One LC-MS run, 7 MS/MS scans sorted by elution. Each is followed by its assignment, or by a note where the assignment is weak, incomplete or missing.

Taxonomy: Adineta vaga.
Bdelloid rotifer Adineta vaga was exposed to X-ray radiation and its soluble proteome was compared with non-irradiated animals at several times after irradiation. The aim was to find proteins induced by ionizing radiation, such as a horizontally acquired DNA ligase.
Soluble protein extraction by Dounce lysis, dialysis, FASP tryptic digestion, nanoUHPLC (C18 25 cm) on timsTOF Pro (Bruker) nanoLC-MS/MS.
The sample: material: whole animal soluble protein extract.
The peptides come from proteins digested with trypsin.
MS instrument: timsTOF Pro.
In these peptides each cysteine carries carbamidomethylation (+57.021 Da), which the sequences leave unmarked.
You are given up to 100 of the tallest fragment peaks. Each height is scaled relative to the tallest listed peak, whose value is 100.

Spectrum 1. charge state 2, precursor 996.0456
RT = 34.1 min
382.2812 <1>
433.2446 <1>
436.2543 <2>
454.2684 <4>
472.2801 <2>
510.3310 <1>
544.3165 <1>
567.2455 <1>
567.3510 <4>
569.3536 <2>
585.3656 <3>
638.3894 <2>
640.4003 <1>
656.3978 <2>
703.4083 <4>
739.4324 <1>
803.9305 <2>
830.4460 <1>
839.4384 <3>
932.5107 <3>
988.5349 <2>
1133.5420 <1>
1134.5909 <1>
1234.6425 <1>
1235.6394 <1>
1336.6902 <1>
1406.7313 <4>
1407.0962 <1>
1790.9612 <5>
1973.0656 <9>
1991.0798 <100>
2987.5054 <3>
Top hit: TVIASLATTNSGATNNISKK
Confidence in the match: 0.90
Assignments: 454.27 = b(5)-H2O, 472.28 = b(5), 567.35 = b(6)-H2O, 585.37 = b(6), 638.39 = b(7)-H2O, 656.40 = b(7), 703.41 = y(6), 739.43 = b(8)-H2O, 803.93 = y(16)++, 830.45 = y(17)-H2O++, 839.44 = y(17)++, 932.51 = y(9), 1234.64 = y(12), 1235.64 = y(12) isotope, 1406.73 = y(14), 1790.96 = y(18), 1991.08 = precursor

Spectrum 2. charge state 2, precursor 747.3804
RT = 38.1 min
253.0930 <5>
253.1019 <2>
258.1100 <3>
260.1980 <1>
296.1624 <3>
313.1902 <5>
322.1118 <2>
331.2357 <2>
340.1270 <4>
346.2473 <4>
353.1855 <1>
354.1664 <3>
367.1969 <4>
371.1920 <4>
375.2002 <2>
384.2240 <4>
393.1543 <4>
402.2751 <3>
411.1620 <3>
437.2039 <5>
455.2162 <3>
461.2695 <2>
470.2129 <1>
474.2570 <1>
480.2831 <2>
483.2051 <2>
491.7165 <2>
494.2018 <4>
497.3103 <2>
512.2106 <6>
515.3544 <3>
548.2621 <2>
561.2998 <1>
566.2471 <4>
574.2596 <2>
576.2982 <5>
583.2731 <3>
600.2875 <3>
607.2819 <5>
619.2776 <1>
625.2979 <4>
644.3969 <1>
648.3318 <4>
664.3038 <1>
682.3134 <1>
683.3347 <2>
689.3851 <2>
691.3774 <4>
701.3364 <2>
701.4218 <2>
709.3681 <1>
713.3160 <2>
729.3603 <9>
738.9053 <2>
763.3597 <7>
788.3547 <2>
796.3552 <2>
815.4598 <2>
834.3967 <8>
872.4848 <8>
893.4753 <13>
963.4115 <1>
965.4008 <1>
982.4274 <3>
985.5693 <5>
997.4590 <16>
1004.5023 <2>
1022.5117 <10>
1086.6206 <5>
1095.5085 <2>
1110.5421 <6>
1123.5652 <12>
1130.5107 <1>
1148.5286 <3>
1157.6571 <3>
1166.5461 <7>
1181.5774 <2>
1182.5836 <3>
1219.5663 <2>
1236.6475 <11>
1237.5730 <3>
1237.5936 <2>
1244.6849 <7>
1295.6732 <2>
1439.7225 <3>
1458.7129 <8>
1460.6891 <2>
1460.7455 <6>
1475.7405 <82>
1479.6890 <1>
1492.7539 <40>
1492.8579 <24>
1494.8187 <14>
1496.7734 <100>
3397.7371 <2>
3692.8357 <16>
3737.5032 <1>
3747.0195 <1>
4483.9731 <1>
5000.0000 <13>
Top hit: QALAIYADSSVNNK
Confidence in the match: 0.90
Assignments: 296.16 = b(3)-NH3, 313.19 = b(3), 367.20 = b(4)-NH3, 375.20 = y(3), 384.22 = b(4), 480.28 = b(5)-NH3, 497.31 = b(5), 561.30 = y(5), 648.33 = y(6), 763.36 = y(7), 834.40 = y(8), 997.46 = y(9), 1110.54 = y(10), 1181.58 = y(11), 1182.58 = y(11) isotope

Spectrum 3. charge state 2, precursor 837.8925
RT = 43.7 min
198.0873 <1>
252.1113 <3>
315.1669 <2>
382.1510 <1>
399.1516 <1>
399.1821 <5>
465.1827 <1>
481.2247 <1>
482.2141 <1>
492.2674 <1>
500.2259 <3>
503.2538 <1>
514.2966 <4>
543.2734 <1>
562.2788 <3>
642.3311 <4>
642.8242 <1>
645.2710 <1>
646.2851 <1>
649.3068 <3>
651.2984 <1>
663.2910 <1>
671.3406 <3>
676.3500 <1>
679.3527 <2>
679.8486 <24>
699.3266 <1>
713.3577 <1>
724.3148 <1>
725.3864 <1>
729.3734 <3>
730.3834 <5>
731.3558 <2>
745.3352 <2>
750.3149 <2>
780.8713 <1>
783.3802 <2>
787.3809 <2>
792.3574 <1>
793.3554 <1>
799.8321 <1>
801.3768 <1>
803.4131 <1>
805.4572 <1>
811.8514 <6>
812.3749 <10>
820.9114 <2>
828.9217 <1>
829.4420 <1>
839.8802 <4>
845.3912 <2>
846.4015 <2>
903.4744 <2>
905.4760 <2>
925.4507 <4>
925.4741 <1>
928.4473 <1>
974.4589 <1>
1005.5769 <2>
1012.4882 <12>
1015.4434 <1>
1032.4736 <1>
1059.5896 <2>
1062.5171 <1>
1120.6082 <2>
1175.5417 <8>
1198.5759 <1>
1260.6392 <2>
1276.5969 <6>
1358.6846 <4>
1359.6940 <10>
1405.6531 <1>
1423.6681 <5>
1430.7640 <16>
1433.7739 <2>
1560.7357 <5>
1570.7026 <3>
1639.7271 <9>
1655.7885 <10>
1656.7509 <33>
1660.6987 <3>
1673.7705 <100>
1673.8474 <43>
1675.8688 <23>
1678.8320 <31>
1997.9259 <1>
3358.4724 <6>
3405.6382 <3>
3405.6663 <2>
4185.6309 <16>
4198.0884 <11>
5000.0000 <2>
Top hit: NHFTYSLYSNICR
Confidence in the match: 0.90
Assignments: 252.11 = b(2), 382.15 = b(3)-NH3, 399.18 = b(3), 482.21 = b(4)-H2O, 500.23 = b(4), 562.28 = y(4), 645.27 = b(5)-H2O, 649.31 = y(5), 663.29 = b(5), 750.31 = b(6), 780.87 = y(12)++, 812.37 = y(6), 845.39 = b(7)-H2O, 846.40 = b(7)-H2O isotope, 925.45 = y(7), 1012.49 = y(8), 1175.54 = y(9), 1276.60 = y(10), 1405.65 = y(11)-H2O, 1423.67 = y(11), 1560.74 = y(12)
Further peaks fit a co-eluting peptide: NEPNVDSLYKPIER [z=2] - 514.30 = y(4), 805.46 = y(6), 1005.58 = y(8), 1120.61 = y(9), 1430.76 = y(12)

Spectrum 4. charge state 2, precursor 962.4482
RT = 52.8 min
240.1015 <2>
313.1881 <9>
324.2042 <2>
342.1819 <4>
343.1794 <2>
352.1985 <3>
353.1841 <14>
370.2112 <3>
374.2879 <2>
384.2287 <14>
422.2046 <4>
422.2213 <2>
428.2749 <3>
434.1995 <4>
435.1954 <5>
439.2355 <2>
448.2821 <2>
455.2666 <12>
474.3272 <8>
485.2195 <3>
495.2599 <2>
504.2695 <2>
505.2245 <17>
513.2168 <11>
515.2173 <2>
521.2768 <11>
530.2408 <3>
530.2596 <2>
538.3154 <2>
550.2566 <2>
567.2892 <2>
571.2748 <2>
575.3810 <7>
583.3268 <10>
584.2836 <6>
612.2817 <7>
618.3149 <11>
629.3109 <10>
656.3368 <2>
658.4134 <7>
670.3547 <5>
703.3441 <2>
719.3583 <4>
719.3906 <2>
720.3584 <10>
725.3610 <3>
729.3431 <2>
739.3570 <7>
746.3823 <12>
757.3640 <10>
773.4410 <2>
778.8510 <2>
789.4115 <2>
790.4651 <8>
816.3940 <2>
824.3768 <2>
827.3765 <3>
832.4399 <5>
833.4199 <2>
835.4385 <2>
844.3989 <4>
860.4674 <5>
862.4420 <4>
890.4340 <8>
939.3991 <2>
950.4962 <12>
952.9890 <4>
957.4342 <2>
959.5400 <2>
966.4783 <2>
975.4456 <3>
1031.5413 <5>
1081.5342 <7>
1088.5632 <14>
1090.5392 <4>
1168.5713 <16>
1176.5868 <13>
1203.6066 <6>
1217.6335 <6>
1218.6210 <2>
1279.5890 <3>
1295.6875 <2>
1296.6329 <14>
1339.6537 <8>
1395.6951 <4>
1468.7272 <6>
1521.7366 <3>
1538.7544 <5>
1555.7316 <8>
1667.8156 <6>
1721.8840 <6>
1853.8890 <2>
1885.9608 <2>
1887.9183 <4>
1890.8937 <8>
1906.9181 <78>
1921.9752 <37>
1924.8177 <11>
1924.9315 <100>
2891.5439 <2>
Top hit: [Gln->pyro-Glu]-QQLCVQSM[Oxidation]CSQTTLLK
Confidence in the match: 0.90
Assignments: 240.10 = b(2), 353.18 = b(3), 474.33 = y(4), 485.22 = a(4), 513.22 = b(4), 575.38 = y(5), 584.28 = y(10)-NH3++, 612.28 = b(5), 773.44 = y(7)-NH3, 790.47 = y(7), 827.38 = b(7), 950.50 = y(8), 1667.82 = y(14)-NH3
Further peaks fit a co-eluting peptide: AQIAAQYSGAQLTVAGEDK [z=2] - 313.19 = b(3), 384.23 = b(4), 455.27 = b(5), 583.33 = b(6), 618.31 = y(6), 719.36 = y(7), 746.38 = b(7), 833.42 = b(8), 1031.54 = y(10), 1088.56 = y(11), 1721.88 = y(17)

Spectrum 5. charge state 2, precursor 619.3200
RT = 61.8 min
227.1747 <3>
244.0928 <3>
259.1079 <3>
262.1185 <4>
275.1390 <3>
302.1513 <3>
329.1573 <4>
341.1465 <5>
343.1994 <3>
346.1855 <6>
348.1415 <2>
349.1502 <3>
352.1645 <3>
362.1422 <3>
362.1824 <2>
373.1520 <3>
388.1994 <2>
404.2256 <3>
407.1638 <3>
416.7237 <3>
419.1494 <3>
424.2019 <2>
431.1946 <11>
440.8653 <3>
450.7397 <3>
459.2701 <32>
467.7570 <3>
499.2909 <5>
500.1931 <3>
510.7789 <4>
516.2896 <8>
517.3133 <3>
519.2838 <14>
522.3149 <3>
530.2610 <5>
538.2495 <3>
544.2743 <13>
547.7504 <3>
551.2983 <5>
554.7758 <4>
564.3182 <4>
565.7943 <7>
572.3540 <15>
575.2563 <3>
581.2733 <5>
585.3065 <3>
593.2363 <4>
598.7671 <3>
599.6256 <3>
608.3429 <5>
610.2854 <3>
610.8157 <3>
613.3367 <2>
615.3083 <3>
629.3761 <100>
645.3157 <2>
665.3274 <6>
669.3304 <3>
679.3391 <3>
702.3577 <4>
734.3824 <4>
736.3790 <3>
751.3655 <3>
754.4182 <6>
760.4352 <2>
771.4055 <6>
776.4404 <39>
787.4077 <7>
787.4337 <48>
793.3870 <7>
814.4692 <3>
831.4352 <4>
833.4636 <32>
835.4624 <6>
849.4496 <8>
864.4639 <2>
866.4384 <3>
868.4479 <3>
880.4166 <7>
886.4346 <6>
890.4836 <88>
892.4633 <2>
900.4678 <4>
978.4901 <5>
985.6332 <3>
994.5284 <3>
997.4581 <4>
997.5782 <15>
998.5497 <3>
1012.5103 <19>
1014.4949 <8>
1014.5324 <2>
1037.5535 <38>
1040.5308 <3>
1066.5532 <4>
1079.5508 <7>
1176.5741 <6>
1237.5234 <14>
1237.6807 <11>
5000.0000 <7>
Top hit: AEFGGFGLINGR
Confidence in the match: 0.99
Assignments: 227.17 = internal LI, 262.12 = internal FGG, 329.16 = y(3)-NH3, 346.19 = y(3), 459.27 = y(4), 519.28 = y(10)++, 572.35 = y(5), 610.82 = precursor-NH3++, 629.38 = y(6), 776.44 = y(7), 833.46 = y(8), 864.46 = a(9), 890.48 = y(9), 892.46 = b(9), 1037.55 = y(10)

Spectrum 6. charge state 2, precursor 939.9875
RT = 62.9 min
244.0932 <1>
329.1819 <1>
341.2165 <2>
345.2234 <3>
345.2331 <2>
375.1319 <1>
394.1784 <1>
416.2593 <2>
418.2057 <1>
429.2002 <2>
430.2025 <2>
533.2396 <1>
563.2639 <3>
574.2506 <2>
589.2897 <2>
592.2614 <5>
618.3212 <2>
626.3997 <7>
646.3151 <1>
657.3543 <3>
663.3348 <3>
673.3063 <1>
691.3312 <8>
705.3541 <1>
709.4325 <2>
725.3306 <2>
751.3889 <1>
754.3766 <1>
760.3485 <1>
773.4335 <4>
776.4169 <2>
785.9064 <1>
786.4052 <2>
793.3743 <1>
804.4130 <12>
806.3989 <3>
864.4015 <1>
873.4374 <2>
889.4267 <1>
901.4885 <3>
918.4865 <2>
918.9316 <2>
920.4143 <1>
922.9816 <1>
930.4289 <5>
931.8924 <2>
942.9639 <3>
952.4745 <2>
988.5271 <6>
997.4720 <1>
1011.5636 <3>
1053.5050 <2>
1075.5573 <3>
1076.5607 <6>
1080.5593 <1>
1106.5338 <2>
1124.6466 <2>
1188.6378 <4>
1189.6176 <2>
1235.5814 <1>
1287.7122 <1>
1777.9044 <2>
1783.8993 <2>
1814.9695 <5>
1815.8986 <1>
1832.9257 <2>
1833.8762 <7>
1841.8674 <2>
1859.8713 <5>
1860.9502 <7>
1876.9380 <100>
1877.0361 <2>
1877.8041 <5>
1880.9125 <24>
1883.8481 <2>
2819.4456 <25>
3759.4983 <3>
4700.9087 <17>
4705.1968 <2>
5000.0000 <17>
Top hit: TPTEYVLSSQM[Oxidation]PLALGR
Confidence in the match: 0.99
Assignments: 345.22 = y(3), 416.26 = y(4), 429.20 = b(4), 574.25 = b(5)-H2O, 592.26 = b(5), 626.40 = y(6), 663.33 = a(6), 691.33 = b(6), 709.43 = y(7)-CH4SO, 773.43 = y(7), 776.42 = a(7), 786.41 = b(7)-H2O, 804.41 = b(7), 873.44 = b(8)-H2O, 901.49 = y(8), 988.53 = y(9), 1011.56 = y(10)-CH4SO, 1075.56 = y(10), 1106.53 = b(10), 1124.65 = y(11)-CH4SO, 1188.64 = y(11), 1287.71 = y(12), 1777.90 = y(16)

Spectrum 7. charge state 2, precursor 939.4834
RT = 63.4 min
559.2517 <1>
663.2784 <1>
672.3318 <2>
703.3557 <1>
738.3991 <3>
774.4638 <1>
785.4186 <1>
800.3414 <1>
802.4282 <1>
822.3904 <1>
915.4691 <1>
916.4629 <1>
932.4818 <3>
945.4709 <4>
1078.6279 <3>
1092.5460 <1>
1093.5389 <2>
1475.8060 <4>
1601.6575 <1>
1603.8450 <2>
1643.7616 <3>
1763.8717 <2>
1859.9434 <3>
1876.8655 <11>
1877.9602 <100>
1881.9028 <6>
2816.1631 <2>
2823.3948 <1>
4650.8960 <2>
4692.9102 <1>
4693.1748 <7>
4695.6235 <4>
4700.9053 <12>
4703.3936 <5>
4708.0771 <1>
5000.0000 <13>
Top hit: ICEPYHGFVILSTVSR
Confidence in the match: 0.30
Runners-up: LCEPYHGFVILSTVSR (confidence 0.30)
These differ only by I and L, which have the same mass.
Assignments under the best match: 663.28 = b(5), 738.40 = y(13)++, 800.34 = b(6), 1078.63 = y(10), 1475.81 = y(13), 1877.96 = precursor